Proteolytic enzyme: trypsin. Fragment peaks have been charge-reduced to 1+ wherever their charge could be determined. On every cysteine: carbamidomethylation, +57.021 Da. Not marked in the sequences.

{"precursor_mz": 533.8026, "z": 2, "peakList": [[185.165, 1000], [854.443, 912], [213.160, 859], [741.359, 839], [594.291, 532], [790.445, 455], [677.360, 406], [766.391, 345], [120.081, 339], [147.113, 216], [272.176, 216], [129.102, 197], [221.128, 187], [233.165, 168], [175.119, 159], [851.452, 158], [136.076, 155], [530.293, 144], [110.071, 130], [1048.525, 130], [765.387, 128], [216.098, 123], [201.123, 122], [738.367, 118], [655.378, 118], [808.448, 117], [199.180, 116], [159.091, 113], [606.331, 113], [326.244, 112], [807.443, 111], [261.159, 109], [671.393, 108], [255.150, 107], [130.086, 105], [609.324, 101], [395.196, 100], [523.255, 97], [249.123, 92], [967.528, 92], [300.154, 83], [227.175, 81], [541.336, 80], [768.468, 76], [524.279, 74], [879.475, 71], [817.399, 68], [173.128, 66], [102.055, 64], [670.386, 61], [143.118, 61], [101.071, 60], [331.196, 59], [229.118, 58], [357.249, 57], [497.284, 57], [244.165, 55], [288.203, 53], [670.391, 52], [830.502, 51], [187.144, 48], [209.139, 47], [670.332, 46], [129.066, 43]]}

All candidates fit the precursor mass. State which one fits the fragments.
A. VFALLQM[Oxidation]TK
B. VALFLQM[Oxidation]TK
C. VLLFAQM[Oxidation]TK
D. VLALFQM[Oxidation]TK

Chosen: C (VLLFAQM[Oxidation]TK). Looking at matched b and y ions, we get 4 for A, 4 for B, 9 for C and 7 for D.

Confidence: high
Not ruled out: VLIFSQMTK - very low
Annotated peaks (top candidate): 101.071 is imm. Q; 120.081 is imm. F; 129.102 is y1-H2O; 130.086 is y1-NH3; 147.113 is y1; 185.165 is a2; 199.180 is internal-LL-CO; 213.160 is b2; 227.175 is internal-LL; 233.165 is internal-LF-CO; 261.159 is internal-LF; 326.244 is b3; 331.196 is y3-CH4SO; 395.196 is y3; 523.255 is y4; 530.293 is y5-CH4SO; 594.291 is y5; 655.378 is b6-NH3; 677.360 is y6-CH4SO; 741.359 is y6; 790.445 is y7-CH4SO; 854.443 is y7; 967.528 is y8